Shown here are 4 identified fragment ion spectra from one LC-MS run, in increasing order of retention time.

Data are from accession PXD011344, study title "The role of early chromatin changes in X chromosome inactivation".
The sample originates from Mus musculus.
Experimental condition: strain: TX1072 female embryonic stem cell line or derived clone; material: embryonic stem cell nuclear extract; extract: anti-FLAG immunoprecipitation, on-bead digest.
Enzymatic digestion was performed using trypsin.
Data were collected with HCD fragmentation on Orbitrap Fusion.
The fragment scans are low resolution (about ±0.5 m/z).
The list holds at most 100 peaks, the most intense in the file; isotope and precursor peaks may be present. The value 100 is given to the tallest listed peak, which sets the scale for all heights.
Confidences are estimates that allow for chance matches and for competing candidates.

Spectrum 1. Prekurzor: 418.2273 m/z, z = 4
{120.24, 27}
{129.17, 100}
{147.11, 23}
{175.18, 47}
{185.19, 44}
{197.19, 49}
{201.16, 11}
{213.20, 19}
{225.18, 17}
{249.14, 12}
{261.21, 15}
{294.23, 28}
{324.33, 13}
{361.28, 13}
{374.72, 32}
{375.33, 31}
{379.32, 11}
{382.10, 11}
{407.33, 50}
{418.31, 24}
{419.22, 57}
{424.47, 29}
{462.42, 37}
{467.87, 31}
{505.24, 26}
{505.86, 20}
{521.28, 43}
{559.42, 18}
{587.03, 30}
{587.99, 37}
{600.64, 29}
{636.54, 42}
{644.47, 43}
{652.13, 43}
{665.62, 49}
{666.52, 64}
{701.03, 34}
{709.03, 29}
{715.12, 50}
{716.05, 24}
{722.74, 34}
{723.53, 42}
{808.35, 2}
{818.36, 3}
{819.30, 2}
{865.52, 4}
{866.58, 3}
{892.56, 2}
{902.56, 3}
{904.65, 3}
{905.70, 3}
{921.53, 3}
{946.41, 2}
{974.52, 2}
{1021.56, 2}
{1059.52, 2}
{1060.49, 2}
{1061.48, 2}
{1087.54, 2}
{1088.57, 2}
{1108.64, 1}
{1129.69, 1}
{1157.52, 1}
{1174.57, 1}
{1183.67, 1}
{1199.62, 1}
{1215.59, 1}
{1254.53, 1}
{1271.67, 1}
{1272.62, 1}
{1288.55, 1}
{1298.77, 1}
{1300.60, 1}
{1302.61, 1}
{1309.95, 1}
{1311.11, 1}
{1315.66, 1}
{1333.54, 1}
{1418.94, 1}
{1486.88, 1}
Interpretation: QLRDPPTITDVTSAR
Estimated confidence: 90%
PTMs: none | Calculated monoisotopic mass: 1668.8795 Da | Backbone bonds with an ion: 5 of 14 | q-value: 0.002
Fragment ions: 175.18 = y1 | 375.33 = y7^2+ | 636.54 = y12^2+ | 715.12 = y13^2+ | 808.35 = b7 | 921.53 = b8 | 946.41 = y9-NH3 | 225.18 = b2-NH3

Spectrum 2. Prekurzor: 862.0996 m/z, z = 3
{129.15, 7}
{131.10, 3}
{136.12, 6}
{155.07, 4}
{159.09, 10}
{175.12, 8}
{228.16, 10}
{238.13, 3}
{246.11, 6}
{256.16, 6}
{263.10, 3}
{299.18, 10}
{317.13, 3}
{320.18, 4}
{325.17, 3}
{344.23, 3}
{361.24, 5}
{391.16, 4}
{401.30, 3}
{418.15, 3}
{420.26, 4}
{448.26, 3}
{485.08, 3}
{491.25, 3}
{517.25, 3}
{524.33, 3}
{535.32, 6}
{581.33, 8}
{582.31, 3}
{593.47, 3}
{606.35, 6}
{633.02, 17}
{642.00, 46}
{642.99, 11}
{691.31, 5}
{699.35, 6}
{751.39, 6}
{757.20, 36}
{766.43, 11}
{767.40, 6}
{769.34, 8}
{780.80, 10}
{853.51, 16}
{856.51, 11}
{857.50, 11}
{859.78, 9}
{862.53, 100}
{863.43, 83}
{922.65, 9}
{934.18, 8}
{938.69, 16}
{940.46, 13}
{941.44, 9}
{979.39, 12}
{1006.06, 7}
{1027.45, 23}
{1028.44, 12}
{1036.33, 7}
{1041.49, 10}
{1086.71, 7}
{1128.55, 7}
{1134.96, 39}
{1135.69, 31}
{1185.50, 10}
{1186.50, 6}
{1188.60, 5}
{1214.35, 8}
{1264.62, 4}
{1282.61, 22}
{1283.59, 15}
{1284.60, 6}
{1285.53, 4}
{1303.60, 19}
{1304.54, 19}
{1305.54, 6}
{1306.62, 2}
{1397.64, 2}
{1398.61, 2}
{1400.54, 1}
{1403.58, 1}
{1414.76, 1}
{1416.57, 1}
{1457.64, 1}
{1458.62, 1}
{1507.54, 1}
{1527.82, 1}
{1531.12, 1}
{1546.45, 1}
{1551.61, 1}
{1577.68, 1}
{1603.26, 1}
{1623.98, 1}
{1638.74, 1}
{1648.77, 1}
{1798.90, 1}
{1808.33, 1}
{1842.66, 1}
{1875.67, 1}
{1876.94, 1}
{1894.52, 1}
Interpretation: SASAPTLAETEKETAEHLNLAGTSR
Estimated confidence: 99%
PTMs: none | Calculated monoisotopic mass: 2583.2776 Da | Backbone bonds with an ion: 10 of 24 | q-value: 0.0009
Fragment ions: 175.12 = y1 | 420.26 = y4 | 491.25 = y5 | 485.08 = y9^2+ | 979.39 = y18^2+ | 1134.96 = y21^2+ | 757.20 = y21^3+ | 780.80 = y22^3+ | 159.09 = b2 | 246.11 = b3 | 317.13 = b4 | 699.35 = b8 | 934.18 = b18^2+ | 228.16 = b3-H2O | 299.18 = b4-H2O | 131.10 = a2 | 856.51 = precursor-H2O^3+

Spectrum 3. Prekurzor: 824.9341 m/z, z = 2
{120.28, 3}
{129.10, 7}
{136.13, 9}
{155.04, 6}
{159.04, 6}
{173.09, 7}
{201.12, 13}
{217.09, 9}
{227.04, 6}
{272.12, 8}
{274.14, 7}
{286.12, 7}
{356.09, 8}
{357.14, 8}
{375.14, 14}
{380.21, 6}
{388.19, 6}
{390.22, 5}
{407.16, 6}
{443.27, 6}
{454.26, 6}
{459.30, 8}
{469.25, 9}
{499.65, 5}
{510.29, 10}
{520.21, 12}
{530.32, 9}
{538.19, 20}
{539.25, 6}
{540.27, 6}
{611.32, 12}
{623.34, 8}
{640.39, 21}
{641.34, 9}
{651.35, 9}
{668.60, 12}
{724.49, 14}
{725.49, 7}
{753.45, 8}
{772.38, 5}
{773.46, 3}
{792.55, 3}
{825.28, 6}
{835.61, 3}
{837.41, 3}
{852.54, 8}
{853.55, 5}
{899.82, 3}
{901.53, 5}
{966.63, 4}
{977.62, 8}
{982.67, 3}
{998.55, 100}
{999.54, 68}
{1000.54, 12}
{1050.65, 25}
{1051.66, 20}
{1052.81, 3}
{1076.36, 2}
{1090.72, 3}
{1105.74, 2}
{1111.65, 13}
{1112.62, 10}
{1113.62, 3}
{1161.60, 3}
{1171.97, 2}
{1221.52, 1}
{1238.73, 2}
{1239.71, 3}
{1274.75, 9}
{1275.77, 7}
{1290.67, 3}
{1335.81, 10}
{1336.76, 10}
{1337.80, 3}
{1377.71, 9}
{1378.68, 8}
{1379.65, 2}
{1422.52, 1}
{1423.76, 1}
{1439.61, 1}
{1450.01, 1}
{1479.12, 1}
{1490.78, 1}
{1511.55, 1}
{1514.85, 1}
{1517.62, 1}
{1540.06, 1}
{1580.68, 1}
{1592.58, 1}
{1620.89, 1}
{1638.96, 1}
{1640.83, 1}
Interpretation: TGLCYLPEELAALQK
Estimated confidence: 99%
PTMs: none | Calculated monoisotopic mass: 1647.8542 Da | Backbone bonds with an ion: 10 of 14 | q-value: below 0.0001
Fragment ions: 388.19 = y3 | 459.30 = y4 | 530.32 = y5 | 772.38 = y7 | 901.53 = y8 | 998.55 = y9 | 1111.65 = y10 | 1274.75 = y11 | 1377.71 = y12 | 159.04 = b2 | 272.12 = b3 | 375.14 = b4 | 538.19 = b5 | 651.35 = b6 | 129.10 = y1-H2O | 357.14 = b4-H2O | 520.21 = b5-H2O | 510.29 = a5 | 623.34 = a6 | 136.13 = immonium Y | 539.25 = b5 13C | 999.54 = y9 13C | 1112.62 = y10 13C | 1275.77 = y11 13C | 1378.68 = y12 13C

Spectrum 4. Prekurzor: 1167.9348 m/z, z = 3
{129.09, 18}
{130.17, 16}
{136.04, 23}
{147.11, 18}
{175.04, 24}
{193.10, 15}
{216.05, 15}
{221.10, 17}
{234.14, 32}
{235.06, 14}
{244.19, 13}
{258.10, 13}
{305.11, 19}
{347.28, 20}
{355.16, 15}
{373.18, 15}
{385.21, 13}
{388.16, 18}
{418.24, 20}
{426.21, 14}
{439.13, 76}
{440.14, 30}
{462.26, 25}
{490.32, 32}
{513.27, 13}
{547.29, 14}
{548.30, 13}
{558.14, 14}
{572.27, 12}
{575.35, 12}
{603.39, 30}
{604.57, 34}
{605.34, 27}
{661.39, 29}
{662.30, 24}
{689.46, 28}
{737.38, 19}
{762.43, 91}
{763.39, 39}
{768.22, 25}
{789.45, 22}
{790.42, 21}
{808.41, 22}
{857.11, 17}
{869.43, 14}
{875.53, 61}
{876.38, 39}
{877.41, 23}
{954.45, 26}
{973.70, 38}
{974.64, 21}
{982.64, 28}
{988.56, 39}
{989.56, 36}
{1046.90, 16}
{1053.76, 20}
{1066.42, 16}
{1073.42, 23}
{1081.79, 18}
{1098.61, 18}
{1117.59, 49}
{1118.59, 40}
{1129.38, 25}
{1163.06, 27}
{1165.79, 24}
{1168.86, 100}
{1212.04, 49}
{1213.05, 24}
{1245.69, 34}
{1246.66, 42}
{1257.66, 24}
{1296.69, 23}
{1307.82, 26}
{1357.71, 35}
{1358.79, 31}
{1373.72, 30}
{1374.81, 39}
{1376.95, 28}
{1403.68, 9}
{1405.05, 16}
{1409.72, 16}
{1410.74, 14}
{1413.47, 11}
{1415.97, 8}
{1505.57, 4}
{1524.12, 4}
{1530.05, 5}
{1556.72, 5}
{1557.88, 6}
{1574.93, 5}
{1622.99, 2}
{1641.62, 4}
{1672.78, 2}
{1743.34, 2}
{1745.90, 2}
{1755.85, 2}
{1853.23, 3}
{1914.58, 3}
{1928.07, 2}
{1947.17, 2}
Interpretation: GYVGLIWPHSGEIFPTSSSLQQELITNELASK
Estimated confidence: 99%
PTMs: none | Calculated monoisotopic mass: 3500.7828 Da | Backbone bonds with an ion: 19 of 31 | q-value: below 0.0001
Fragment ions: 147.11 = y1 | 234.14 = y2 | 305.11 = y3 | 418.24 = y4 | 547.29 = y5 | 661.39 = y6 | 762.43 = y7 | 875.53 = y8 | 988.56 = y9 | 1117.59 = y10 | 1245.69 = y11 | 1373.72 = y12 | 973.70 = y18^2+ | 1046.90 = y19^2+ | 1641.62 = y30^2+ | 221.10 = b2 | 490.32 = b5 | 603.39 = b6 | 789.45 = b7 | 1296.69 = b12 | 1409.72 = b13 | 1556.72 = b14 | 1129.38 = b21^2+ | 1257.66 = b23^2+ | 129.09 = y1-H2O | 1928.07 = y18-H2O | 193.10 = a2 | 462.26 = a5 | 575.35 = a6 or b11-H2O^2+ | 136.04 = immonium Y | 763.39 = y7 13C | 876.38 = y8 13C | 1118.59 = y10 13C | 1410.74 = b13 13C